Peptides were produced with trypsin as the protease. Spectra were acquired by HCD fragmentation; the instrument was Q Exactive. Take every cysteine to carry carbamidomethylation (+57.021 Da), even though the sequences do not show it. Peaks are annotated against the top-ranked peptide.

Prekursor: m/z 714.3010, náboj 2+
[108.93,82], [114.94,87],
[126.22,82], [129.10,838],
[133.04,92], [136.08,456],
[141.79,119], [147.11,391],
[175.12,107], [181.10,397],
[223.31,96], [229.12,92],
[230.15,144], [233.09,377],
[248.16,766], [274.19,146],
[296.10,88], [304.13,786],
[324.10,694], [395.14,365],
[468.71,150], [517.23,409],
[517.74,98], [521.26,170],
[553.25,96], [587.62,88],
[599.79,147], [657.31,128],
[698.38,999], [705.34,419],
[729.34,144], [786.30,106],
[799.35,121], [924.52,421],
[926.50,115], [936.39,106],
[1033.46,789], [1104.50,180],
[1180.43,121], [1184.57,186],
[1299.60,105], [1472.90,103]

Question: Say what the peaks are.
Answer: 129.10 y1-H2O, 133.04 imm C(cam), 136.08 imm Y, 147.11 y1, 230.15 y2-H2O, 248.16 y2, 296.10 a2, 324.10 b2, 395.14 b3, 468.71 y8 2+, 517.23 y9 2+, 521.26 y5, 799.35 y7, 1033.46 y9, 1104.50 y10, 1180.43 b10

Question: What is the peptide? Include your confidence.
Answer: YCAPHYDGTDTK
How sure: almost certain, 99%

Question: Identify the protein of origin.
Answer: VWFC domain-containing protein (PSYICH_LOCUS3564, A0A9P0G9B8), residues 195 to 206.

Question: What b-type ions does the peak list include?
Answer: b2, b3 and b10.

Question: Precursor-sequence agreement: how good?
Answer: Using the theoretical m/z of 714.2984, one obtains an error of +3.6 ppm.